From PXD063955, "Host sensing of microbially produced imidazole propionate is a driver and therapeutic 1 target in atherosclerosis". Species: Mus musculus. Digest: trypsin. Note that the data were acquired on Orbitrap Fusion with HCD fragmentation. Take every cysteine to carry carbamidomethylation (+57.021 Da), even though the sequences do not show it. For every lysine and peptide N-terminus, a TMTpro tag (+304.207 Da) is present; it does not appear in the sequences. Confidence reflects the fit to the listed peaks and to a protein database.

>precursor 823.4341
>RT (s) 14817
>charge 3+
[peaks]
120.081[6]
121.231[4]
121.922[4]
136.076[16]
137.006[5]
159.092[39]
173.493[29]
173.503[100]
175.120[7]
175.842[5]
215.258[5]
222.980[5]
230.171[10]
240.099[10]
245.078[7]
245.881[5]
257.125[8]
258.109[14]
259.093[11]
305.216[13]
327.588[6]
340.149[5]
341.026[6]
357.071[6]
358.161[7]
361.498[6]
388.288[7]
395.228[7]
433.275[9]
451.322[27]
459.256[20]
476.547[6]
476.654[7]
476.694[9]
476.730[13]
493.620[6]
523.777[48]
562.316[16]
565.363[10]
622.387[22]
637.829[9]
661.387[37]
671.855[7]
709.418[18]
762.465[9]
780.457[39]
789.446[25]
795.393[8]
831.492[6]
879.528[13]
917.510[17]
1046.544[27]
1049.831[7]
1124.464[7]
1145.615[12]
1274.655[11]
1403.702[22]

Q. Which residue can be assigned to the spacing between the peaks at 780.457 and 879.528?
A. Difference 99.071, in line with valine (V) (residue mass 99.068).

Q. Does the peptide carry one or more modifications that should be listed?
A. No, none to report.

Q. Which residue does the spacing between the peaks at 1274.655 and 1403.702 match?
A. Observed 129.047, residue mass 129.043, matched to glutamate (E).

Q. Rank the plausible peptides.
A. QEVQQEVEEWVASGNK - confident, 99%

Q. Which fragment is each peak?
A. 451.322: y1 | 565.363: y2 | 622.387: y3 | 709.418: y4 | 780.457: y5 | 879.528: y6 | 433.275: b1 | 562.316: b2 | 661.387: b3 | 789.446: b4 | 917.510: b5 | 1046.544: b6 | 1145.615: b7 | 1274.655: b8 | 1403.702: b9 | 240.099: internal QE-H2O | 257.125: internal QQ | 258.109: internal QE | 259.093: internal EE | 340.149: internal EVE-H2O | 358.161: internal EVE | 159.092: Imm-W | 305.216: cleaved tag